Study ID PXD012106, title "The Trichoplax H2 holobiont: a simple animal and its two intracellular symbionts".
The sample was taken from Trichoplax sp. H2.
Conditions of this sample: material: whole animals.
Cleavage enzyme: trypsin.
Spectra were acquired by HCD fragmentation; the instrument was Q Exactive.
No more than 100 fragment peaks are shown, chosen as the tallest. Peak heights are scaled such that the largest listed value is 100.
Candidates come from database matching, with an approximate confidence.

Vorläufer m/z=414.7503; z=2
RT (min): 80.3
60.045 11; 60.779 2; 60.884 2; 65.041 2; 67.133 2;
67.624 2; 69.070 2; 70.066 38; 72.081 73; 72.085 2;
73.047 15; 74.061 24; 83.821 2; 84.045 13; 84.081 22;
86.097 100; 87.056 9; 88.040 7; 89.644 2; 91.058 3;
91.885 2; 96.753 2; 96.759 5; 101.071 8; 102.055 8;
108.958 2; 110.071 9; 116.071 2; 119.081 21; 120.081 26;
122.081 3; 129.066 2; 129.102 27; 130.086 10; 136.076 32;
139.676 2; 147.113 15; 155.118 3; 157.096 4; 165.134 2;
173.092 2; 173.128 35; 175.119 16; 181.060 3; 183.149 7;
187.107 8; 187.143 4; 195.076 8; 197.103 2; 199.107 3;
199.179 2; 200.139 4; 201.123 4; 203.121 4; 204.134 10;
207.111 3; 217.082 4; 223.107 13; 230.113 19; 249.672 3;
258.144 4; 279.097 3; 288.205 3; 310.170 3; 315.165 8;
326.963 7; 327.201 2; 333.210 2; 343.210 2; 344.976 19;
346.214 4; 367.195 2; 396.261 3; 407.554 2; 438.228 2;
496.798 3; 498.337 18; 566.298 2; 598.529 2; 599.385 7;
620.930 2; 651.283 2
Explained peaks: y1 175.12, y2 288.21, y4 498.34, y4^2 249.67, y5 599.39, b2 230.11, a1 74.06, immonium P 70.07, immonium Q-NH3 84.05, immonium L/I 86.10, immonium Q 101.07
Plausible peptides:
#1 TQTPLLR	moderate